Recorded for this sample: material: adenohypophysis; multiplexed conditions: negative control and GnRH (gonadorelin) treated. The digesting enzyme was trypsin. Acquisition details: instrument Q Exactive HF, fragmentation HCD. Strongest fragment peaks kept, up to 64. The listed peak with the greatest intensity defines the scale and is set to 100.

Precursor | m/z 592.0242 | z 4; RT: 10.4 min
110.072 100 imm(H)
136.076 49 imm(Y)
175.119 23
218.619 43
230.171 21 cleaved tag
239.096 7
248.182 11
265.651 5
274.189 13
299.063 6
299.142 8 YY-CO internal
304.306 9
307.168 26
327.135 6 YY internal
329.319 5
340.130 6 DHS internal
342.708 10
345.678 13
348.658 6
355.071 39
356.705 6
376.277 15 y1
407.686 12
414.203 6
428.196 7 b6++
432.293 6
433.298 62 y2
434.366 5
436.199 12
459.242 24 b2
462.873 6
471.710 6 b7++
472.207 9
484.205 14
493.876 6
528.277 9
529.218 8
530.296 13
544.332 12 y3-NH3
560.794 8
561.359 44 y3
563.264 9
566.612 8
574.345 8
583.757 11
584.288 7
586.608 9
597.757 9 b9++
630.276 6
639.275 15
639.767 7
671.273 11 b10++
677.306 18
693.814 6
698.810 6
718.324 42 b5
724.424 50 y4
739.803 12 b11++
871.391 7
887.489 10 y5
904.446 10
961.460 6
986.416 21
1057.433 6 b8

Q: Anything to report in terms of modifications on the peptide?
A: Yes. Modification entry: a TMT 6/10/11-plex tag on the N-terminus, oxidation on M10 and a TMT 6/10/11-plex tag on K16.

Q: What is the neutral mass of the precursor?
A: Neutral mass = 4 × (m/z − 1.00728) = 2364.068 Da.

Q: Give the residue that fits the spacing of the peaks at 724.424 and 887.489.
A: The difference is 163.065, which corresponds to tyrosine (Y), residue mass 163.063.

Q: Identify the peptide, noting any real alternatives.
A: (+229.16)-NDSGDHSDHM(+15.99)HYYQGK(+229.16) (0.99)

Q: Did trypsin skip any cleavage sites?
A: No site was missed.

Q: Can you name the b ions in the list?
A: b2, b5, b6, b7, b8, b9, b10 and b11.

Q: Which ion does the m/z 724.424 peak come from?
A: m/z 724.424 is assigned as y4, that is, the last 4 residues (YQGK), charge 1+.